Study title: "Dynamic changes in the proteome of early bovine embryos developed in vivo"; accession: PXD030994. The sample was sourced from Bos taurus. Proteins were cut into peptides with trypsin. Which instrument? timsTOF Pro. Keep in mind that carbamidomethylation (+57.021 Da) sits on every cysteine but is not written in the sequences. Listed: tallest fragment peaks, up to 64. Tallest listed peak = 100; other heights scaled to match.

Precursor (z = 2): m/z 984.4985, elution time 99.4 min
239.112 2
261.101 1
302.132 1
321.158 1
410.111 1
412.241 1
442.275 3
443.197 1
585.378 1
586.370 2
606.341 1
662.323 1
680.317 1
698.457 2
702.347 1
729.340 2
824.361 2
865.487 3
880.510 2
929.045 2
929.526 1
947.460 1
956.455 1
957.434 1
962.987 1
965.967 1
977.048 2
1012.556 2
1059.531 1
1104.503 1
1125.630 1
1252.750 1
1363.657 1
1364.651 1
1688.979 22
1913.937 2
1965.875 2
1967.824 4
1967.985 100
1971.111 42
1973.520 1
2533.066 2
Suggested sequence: THGFDGLDLFFLYPGLR (90%)
Modifications: none
Monoisotopic mass: 1966.9941 Da
Cleavages seen: 7 of 16
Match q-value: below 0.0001
Peak assignments: [(1967.985, "prec+"), (442.275, "y4+"), (865.487, "y7+"), (239.112, "b2+"), (1012.556, "y8+"), (1364.651, "b12+ M+1"), (1363.657, "b12+"), (956.455, "b9+"), (443.197, "b4+"), (1125.630, "y9+")]